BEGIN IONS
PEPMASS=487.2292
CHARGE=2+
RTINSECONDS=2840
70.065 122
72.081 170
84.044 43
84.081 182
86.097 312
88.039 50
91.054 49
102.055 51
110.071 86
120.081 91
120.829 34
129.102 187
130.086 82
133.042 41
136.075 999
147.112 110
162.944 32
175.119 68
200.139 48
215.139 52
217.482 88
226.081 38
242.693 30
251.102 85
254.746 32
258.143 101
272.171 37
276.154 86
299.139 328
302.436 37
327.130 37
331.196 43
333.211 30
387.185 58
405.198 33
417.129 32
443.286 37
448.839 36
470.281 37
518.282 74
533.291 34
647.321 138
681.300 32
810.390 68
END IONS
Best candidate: YYELEEK [99%]
Modifications: none
Formula: C45H64N8O16
Theoretical neutral mass: 972.4440 Da
Error: -0.2 ppm
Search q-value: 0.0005
Neutral mass: 972.444 Da
What each peak is: {"84.044": "immonium E-H2O", "84.081": "immonium K-NH3", "86.097": "immonium L/I", "102.055": "immonium E", "129.102": "y1-H2O", "130.086": "y1-NH3", "136.075": "immonium Y", "147.112": "y1", "258.143": "y2-H2O", "276.154": "y2", "299.139": "a2", "327.130": "b2", "387.185": "y3-H2O", "405.198": "y3", "518.282": "y4", "647.321": "y5", "810.390": "y6"}

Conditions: The sample under study is from Homo sapiens. Enzyme: trypsin. Analysis was carried out on Q Exactive HF.